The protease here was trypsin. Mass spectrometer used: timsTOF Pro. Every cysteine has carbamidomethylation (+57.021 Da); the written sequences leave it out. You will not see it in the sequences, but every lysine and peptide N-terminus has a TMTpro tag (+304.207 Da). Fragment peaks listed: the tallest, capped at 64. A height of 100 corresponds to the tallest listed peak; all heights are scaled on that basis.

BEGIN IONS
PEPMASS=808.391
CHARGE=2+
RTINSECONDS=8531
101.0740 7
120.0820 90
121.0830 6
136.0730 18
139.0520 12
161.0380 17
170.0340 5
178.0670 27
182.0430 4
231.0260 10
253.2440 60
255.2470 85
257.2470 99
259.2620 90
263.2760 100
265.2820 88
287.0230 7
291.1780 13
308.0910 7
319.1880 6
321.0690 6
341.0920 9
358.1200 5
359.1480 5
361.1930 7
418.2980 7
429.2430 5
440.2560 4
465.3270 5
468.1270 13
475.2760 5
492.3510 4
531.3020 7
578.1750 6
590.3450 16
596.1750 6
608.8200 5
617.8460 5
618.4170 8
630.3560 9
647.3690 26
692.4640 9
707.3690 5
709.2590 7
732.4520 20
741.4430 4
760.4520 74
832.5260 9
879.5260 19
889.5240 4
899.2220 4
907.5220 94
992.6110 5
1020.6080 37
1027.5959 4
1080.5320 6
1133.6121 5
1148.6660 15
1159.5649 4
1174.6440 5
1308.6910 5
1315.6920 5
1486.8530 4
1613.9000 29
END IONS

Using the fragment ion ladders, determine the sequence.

Precursor record: m/z 808.391 | charge 2+ | neutral mass 1614.767 Da.

y series from the C-terminal end, starting value H2O + H+ (19.018):
y2 308.0910: +289.0732 = possibly C(+57.02) + E
y3 468.1270: +160.0360 = C(+57.02)
y4 596.1750: +128.0480 = Q
y5 709.2590: +113.0840 = L/I
Spacing between the final y ion and MH+: 906.52 = a gap that this step does not resolve

The b-ion series, read from the N-terminus, with a start of 1.007 (one proton):
b1 418.2980: +417.2907 = L/I with the terminal +304.21
b3 590.3450: +172.0470 = possibly D + G
b4 647.3690: +57.0240 = G
b5 760.4520: +113.0830 = L/I
b6 907.5220: +147.0700 = F
b7 1020.6080: +113.0860 = L/I
b8 1148.6660: +128.0580 = Q
b9 1308.6910: +160.0250 = C(+57.02)
Step from the last b ion to MH+ less water: 289.07 = possibly C(+57.02) + E

Together the steps give L[gap 172.0470]GLFLQC[gap 289.0732], with each open stretch written as its mass. L stands for leucine or isoleucine, which have the same mass.

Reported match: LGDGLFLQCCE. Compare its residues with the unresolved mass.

GD accounts for the 172.0470 gap (calc. 172.048).
C[Carbamidomethyl]E accounts for the 289.0732 gap (calc. 289.073).
Calculated mass 1614.771 Da; observed 1614.767 Da.

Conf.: 0.99
Fragment matches: 120.0820 is immonium F, 308.0910 is y2, 418.2980 is b1, 468.1270 is y3, 578.1750 is y4-H2O, 590.3450 is b3, 596.1750 is y4, 647.3690 is b4, 709.2590 is y5, 732.4520 is a5, 760.4520 is b5, 879.5260 is a6, 907.5220 is b6, 992.6110 is a7, 1020.6080 is b7, 1148.6660 is b8, 1308.6910 is b9